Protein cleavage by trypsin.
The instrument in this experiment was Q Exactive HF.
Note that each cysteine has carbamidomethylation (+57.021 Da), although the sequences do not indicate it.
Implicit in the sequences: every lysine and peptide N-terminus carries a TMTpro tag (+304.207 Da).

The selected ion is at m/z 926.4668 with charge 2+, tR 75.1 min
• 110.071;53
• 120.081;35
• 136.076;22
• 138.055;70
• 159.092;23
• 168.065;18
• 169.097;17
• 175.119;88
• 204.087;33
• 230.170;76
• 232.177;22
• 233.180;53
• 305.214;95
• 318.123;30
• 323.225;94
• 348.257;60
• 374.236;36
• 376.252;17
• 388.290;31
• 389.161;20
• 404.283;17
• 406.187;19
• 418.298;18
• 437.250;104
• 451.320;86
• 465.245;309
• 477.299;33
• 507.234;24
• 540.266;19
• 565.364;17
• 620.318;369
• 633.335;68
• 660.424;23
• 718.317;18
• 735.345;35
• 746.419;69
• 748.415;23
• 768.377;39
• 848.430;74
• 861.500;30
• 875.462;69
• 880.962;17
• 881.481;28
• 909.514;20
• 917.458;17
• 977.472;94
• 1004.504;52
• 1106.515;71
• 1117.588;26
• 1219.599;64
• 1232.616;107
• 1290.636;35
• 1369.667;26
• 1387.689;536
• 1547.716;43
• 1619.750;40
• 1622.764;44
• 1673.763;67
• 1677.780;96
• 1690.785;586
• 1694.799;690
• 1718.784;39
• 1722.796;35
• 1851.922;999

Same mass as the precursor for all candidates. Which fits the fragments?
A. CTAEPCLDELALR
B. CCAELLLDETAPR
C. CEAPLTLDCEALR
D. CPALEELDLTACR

D

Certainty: 99%
Ions assigned:
| m/z | ion |
|---|---|
| 175.119 | y1 |
| 305.214 | whole tag |
| 318.123 | y2-17 |
| 389.161 | y3-17 |
| 406.187 | y3 |
| 437.250 | a1 |
| 465.245 | b1 |
| 507.234 | y4 |
| 540.266 | PALEE internal |
| 620.318 | y5 |
| 633.335 | b3 |
| 718.317 | y6-17 |
| 735.345 | y6 |
| 746.419 | b4 |
| 848.430 | y7 |
| 875.462 | b5 |
| 917.458 | parent-18(2+) |
| 977.472 | y8 |
| 1004.504 | b6 |
| 1106.515 | y9 |
| 1117.588 | b7 |
| 1219.599 | y10 |
| 1232.616 | b8 |
| 1290.636 | y11 |
| 1369.667 | y12-18 |
| 1387.689 | y12 |
| 1851.922 | parent |